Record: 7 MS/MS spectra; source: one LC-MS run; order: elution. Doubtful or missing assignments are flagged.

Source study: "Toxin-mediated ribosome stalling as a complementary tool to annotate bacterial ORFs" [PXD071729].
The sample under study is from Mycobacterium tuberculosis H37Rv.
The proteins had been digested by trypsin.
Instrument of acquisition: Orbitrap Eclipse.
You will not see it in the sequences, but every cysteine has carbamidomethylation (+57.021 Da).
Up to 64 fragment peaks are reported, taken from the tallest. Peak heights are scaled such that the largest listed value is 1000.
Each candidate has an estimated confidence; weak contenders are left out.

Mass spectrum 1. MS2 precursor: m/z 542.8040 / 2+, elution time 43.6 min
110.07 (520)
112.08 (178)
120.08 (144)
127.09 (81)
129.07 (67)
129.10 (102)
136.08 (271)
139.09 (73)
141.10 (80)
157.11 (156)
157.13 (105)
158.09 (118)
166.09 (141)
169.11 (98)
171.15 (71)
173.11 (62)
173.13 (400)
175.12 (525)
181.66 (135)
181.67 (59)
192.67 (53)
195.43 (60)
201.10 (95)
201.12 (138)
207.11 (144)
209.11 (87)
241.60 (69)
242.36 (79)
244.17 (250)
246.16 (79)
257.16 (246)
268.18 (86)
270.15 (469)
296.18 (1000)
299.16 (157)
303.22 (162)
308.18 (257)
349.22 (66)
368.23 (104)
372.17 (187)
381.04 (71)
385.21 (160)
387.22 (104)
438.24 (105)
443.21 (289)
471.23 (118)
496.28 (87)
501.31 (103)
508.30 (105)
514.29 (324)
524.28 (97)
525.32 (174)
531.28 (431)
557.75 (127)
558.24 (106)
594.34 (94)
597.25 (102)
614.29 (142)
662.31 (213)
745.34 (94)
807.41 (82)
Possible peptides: no confident match
Observed mass: 1083.593 Da

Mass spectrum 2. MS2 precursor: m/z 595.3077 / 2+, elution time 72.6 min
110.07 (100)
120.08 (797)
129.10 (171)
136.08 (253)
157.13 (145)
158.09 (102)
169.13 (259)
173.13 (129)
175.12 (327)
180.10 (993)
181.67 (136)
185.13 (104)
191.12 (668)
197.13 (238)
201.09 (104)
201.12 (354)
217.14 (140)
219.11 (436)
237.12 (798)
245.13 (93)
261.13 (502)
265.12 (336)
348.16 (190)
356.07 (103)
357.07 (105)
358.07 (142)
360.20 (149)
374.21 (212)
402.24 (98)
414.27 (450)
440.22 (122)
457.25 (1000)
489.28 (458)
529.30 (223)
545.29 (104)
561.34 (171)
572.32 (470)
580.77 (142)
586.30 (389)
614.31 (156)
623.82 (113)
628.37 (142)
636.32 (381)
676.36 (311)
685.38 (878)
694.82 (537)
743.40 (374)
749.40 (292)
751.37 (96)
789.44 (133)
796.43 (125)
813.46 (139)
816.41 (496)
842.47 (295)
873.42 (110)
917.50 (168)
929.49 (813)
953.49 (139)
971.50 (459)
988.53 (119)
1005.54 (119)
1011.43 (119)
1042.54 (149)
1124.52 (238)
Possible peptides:
1. FAEVDVDGPLK: firm, 98%
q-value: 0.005
From protein: 4,5:9,10-diseco-3-hydroxy-5,9,17-trioxoandrosta-1(10),2-diene-4-oate hydrolase (hsaD, P9WNH5)
Observed mass: 1188.601 Da
Residues the ladder does not order: G8-K11
Matched peaks:
- 120.08: Imm-F
- 129.10: y1-H2O
- 191.12: a2
- 219.11: b2
- 348.16: b3
- 414.27: y4
- 529.30: y5
- 586.30: p-H2O 2+
- 628.37: y6
- 743.40: y7
- 842.47: y8
- 953.49: y9-H2O
- 971.50: y9
- 1042.54: y10
Probable second peptide in the scan: TYLKDHDTEGLDIQIM(ox)SQVR (4+), giving y1 175.12, b2 265.12, y3 402.24, y4 489.28, y5 636.32, y6 749.40

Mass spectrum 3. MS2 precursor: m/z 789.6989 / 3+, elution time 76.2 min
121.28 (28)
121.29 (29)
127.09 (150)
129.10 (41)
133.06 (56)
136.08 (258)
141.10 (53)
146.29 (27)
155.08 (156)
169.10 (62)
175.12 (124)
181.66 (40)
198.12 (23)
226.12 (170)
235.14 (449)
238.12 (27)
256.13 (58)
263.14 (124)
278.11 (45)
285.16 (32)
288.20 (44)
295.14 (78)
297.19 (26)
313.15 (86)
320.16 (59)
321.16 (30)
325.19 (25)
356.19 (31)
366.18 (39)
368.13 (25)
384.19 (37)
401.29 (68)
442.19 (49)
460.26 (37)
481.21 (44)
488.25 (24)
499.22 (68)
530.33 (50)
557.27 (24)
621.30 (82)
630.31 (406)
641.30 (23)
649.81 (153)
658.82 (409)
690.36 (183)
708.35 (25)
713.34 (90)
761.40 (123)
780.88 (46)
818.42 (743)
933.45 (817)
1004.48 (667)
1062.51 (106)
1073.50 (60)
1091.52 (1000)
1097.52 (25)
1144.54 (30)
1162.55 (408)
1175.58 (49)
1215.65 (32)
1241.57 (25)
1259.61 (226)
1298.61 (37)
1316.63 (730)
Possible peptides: none found
Observed mass: 2366.075 Da
A peptide near this m/z would explain some peaks: YVGPASADGACELLR (2+), giving y1 175.12, b2 263.14, y2 288.20, b3 320.16, y3 401.29, b5 488.25, y4 530.33, y5 690.36, y6 761.40, y7 818.42, y8 933.45, y9 1004.48, y10 1091.52, y11 1162.55, y12 1259.61, y13 1316.63

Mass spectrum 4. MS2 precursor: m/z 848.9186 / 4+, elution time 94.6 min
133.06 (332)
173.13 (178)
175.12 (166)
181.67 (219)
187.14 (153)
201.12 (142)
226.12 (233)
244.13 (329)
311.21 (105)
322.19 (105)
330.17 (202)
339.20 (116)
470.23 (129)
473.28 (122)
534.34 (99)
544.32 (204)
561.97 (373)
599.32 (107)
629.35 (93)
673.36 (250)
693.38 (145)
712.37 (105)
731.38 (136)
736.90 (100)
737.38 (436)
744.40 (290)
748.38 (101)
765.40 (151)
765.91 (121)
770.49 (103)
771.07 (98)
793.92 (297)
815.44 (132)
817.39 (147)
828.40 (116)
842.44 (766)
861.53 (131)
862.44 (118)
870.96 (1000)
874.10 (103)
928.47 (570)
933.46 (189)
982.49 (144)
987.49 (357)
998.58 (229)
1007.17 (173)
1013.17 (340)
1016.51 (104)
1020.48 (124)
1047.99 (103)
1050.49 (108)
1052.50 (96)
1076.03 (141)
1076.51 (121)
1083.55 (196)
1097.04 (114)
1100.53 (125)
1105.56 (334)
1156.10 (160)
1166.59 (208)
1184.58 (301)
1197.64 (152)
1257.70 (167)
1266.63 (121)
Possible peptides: not identified
Observed mass: 3391.645 Da
A peptide near this m/z would explain some peaks: AATLGATSTHATTPSGLDGPGGSGASTAHDLVVIFR (4+), giving y1 175.12, b3 244.13, y2 322.19, y4 534.34, b11 982.49, y8 998.58, b13 1184.58, y11 1257.70

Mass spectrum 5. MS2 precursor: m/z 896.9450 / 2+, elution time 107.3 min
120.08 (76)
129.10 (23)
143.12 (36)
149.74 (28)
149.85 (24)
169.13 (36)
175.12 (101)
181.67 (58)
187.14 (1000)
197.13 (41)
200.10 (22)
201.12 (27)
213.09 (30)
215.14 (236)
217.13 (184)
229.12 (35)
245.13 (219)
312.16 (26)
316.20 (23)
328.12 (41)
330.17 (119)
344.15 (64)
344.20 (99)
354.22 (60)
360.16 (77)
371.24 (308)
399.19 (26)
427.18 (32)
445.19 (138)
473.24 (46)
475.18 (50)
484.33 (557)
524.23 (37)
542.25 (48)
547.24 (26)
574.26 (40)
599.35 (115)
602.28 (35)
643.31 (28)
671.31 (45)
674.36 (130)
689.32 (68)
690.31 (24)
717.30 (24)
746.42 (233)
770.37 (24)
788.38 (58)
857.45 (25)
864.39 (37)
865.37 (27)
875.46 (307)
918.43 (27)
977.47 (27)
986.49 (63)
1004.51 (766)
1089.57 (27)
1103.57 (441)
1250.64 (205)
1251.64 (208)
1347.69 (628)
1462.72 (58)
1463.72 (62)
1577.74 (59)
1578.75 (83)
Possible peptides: none found
Observed mass: 1791.875 Da
A peptide near this m/z would explain some peaks: TLDDPFVEEFDLPVR (2+), giving y1 175.12, b2 215.14, b3 330.17, y3 371.24, b4 445.19, y4 484.33, y5 599.35, b6 689.32, y6 746.42, b7 788.38, y7 875.46, y8 1004.51, y9 1103.57, y10 1250.64, y11 1347.69, y12 1462.72, y13 1577.74

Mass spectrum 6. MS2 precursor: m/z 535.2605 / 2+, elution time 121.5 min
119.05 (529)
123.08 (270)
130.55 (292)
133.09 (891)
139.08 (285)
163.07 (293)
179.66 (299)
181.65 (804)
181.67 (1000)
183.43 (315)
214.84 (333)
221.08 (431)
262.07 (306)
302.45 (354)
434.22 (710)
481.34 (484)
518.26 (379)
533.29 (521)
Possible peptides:
1. TSHNPSDRR: tentative, 45%
Observed mass: 1068.506 Da
Matched peaks:
- 533.29: y4

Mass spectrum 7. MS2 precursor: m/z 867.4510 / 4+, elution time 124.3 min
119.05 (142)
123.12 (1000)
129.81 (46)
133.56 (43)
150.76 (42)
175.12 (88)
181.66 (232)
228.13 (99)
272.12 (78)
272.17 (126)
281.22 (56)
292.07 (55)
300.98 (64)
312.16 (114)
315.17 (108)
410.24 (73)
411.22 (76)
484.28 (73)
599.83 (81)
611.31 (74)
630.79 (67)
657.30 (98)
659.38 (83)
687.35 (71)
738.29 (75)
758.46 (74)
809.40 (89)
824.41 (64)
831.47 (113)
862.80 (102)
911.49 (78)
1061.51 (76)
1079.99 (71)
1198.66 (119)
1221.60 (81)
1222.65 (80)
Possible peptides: unknown
Observed mass: 3465.775 Da